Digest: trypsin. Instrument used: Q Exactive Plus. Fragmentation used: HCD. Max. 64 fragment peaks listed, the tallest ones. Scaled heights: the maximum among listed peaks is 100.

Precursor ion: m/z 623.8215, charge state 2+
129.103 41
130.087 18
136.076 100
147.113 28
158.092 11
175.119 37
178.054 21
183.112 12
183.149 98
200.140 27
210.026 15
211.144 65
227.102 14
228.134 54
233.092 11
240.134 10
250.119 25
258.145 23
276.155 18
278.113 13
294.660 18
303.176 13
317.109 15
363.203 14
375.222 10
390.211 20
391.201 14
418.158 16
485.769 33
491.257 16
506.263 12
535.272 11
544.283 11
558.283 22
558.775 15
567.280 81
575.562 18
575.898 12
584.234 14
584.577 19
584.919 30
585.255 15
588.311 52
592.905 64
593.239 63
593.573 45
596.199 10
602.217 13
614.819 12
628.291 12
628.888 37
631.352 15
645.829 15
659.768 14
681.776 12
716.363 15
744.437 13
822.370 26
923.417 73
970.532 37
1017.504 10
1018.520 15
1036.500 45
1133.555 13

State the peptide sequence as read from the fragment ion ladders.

Precursor m/z = 623.8215, charge = 2+, neutral mass = 1245.628 Da.

In the y series, reading runs from the C-terminus and begins at water plus a proton (19.018):
y1 147.113: +128.095 = K
y2 276.155: +129.042 = E
y3 375.222: +99.067 = V
y4 506.263: +131.041 = M
y 822.370: +316.107 = a stretch that the mass alone does not identify
y 923.417: +101.047 = T
y 1036.500: +113.083 = L/I
y 1133.555: +97.055 = P
Between the last y ion and the whole peptide (MH+): 113.08 = L/I

From these steps alone: LPLT[316.107 Da]MVEK. Mass does not tell L from I, so L stands for either.

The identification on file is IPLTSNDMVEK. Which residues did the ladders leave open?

316.107 = SND (calculated 316.102)
The whole peptide comes to 1245.627 Da, against 1245.628 measured.

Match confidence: 99%
Peak identities: y1-H2O at 129.103, y1-NH3 at 130.087, y1 at 147.113, a2 at 183.149, b2 at 211.144, y2-H2O at 258.145, y2 at 276.155, internal-SND at 317.109, y3 at 375.222, internal-TSND at 418.158, y4 at 506.263, y10 2+ at 567.280, prec-H2O 2+ at 614.819, internal-PLTSND at 628.291, y7 at 822.370, y8 at 923.417, y9 at 1036.500, y10 at 1133.555